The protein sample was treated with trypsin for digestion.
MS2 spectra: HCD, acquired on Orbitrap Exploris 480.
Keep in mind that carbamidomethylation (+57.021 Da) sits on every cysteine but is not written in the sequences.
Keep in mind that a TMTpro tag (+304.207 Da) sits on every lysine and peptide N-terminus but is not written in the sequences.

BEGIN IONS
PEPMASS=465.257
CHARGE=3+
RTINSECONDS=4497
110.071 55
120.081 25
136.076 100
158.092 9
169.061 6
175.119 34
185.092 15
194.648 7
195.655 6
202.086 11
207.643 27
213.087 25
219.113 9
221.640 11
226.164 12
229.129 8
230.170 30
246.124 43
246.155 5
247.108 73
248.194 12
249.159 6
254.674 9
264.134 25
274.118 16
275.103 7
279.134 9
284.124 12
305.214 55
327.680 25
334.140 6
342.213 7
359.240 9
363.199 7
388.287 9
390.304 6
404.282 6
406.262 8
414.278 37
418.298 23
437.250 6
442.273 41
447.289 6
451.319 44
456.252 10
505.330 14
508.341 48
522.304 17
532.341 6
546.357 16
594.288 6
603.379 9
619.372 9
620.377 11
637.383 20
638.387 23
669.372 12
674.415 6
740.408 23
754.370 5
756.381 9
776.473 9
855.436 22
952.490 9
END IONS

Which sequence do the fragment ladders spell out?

The 3+ precursor at m/z 465.257 corresponds to a neutral mass of 1392.749 Da.

y series, C-terminal end first, starting from the mass of water plus a proton (19.018):
y1 175.119: +156.101 = R
y2 246.155: +71.036 = A
y3 359.240: +113.085 = L/I
y4 522.304: +163.064 = Y
y5 669.372: +147.068 = F
y6 740.408: +71.036 = A
y7 855.436: +115.028 = D
y8 952.490: +97.054 = P
From the last y ion to the intact peptide (MH+): 441.27 = H with the terminal +304.21

The peptide matched here is HPDAFYLAR; its mass is calculated as 1392.747 Da. Telling L from I takes more than these masses.

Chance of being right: 99%
What each peak is: 136.08 (imm(Y)) | 305.21 (cleaved tag) | 110.07 (imm(H)) | 442.27 (b1) | 414.28 (a1) | 175.12 (y1) | 120.08 (imm(F)) | 327.68 (b3^2) | 740.41 (y6) | 855.44 (y7) | 522.30 (y4) | 284.12 (internal PDA) | 669.37 (y5) | 221.64 (b1^2) | 158.09 (y1-17) | 359.24 (y3) | 952.49 (y8) | 229.13 (y2-17) | 363.20 (b4^2) | 342.21 (y3-17) | 334.14 (internal DAF) | 246.16 (y2)